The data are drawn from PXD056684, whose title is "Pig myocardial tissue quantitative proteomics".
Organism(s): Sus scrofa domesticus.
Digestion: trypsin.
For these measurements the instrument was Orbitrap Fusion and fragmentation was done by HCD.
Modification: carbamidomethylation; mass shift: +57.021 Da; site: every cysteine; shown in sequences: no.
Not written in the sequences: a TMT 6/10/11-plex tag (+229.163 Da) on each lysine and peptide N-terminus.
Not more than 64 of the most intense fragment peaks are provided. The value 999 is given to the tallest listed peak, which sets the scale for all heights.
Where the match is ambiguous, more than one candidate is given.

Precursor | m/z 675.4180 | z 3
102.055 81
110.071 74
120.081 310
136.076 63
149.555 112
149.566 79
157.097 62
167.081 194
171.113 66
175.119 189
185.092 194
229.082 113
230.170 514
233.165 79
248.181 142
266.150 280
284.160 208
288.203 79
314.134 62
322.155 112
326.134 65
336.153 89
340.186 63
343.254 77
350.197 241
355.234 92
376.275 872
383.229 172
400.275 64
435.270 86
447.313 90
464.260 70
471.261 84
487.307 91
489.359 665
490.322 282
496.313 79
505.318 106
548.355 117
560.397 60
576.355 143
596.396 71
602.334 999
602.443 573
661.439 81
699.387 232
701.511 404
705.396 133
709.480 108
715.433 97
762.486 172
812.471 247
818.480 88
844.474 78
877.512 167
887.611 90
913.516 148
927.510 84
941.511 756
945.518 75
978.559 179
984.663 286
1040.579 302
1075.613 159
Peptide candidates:
1) GISDPLEVPSVVIIK: almost certain, 99%
Molecular formula: C88[13C]8H164N18[15N]2O26 | Calculated monoisotopic mass: 2023.2335 Da | Mass error: -0.6 ppm | Share of listed intensity explained: 62% | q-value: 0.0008 | Residues whose order the peaks leave open: G1-I2, S10-V11
Matched peaks:
Imm-E	102.06
PS-CO internal	157.10
PS-H2O internal	167.08
PS internal	185.09
tag ion	230.17
VPS-H2O internal	266.15
VPS internal	284.16
PLE internal	340.19
y1	376.28
VPSV internal	383.23
b2	400.28
b3	487.31
y2	489.36
PSVVI internal	496.31
b4	602.33
y3	602.44
b5	699.39
y4	701.51
b6	812.47
y6	887.61
a7	913.52
b7	941.51
y7	984.66
b8	1040.58